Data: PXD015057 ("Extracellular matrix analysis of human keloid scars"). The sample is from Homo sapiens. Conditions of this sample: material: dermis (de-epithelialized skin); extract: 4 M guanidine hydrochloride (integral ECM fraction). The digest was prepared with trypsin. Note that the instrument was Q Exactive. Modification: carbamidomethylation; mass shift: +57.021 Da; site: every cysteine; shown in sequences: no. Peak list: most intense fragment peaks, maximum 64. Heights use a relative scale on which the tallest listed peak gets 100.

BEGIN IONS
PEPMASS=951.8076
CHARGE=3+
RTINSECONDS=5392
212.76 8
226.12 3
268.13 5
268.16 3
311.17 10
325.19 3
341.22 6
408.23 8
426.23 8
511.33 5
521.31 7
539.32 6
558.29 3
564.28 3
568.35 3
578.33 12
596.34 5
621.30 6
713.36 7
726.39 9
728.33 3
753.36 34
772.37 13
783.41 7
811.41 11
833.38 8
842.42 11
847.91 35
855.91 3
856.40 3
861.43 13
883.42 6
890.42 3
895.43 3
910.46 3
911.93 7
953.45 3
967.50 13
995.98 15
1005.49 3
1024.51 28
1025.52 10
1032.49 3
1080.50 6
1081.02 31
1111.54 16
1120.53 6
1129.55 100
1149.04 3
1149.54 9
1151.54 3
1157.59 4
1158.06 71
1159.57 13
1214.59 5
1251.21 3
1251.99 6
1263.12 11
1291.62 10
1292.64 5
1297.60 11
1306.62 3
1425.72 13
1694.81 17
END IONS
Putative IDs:
  GLTGPIGPP[Oxidation]GPAGAPGDKGESGPSGPAGPTGAR - 60%
Measured neutral mass: 2852.401 Da
Interpreted peaks:
558.29	y6+
726.39	y8+
783.41	y9+
967.50	y11+
1024.51	y12+
1111.54	y13+
1297.60	y15+
1425.72	y16+
713.36	y16++
1694.81	y19+
847.91	y19++
883.42	y20++
911.93	y21++
995.98	y23++
1081.02	y25++
1129.55	y26++
1158.06	y27++
1214.59	y28++
1263.12	y29++
1291.62	y30++
426.23	b5+
539.32	b6+
596.34	b7+
1120.53	y26-H2O++
1149.04	y27-H2O++
1149.54	y27-NH3++
311.17	b4-H2O+
408.23	b5-H2O+
521.31	b6-H2O+
578.33	b7-H2O+
511.33	a6+
568.35	a7+
226.12	GPA internal
268.13	GPP[Oxidation] internal
268.16	GPI internal
325.19	GPIG internal